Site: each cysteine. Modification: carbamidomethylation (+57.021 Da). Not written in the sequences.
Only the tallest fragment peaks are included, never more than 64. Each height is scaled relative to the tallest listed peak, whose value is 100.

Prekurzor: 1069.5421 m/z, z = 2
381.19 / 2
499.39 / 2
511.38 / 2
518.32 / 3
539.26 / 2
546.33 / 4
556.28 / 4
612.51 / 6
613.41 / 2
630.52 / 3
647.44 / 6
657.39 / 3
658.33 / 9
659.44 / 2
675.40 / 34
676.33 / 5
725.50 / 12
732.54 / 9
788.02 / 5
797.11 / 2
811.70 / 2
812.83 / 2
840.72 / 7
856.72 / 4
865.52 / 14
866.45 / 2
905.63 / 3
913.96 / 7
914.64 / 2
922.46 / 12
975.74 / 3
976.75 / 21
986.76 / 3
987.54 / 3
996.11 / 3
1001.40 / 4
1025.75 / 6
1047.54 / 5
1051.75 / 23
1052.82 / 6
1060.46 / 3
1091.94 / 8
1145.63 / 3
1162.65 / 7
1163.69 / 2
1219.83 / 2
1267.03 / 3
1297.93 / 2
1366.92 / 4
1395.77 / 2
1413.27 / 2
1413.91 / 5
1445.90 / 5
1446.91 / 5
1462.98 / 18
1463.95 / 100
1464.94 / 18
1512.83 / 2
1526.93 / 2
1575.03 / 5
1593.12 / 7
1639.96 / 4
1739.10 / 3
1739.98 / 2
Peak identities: 499.39 (y5), 612.51 (y6), 725.50 (y7), 840.72 (y8), 976.75 (y9), 1091.94 (y10), 1219.83 (y11), 1366.92 (y12), 1463.95 (y13), 732.54 (y13²⁺), 1593.12 (y14), 865.52 (y15²⁺), 922.46 (y16²⁺), 996.11 (y17²⁺), 546.33 (b4), 675.40 (b5), 1047.54 (b8), 1162.65 (b9), 1413.91 (b11), 1526.93 (b12), 1639.96 (b13), 1739.10 (b14), 1445.90 (y13-H2O), 1575.03 (y14-H2O), 657.39 (b5-H2O), 658.33 (b5-NH3), 1145.63 (b9-NH3), 1395.77 (b11-H2O), 518.32 (a4), 647.44 (a5), 613.41 (y6 iso1), 659.44 (b5-NH3 iso1), 676.33 (b5 iso1), 1163.69 (b9 iso1), 1464.94 (y13 iso1), 1739.98 (b14 iso1)
Match: FFNHEPFQDK[+8.0142]DIIVASGR[+10.0083] - 99%
Modified residues: a heavy SILAC label on K10 and a heavy SILAC label on R18
Molecular formula: C85[13C]12H142N20[15N]6O28
Precursor mass error: -0.7 ppm
Matched intensity: 73%
Bond coverage: 14 of 17
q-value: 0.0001
Observed mass: 2137.070 Da
Order not shown by the fragments: A15-R18

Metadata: The sample was obtained from Staphylococcus aureus subsp. aureus str. Newman. Experimental condition: strain: Newman; material: cells; medium: chemically defined medium without methionine; treatment: methionine addition after methionine deprivation; dose: 10 mM methionine. Proteolysis was carried out with trypsin. Expect fragment mass errors of up to 0.5 m/z.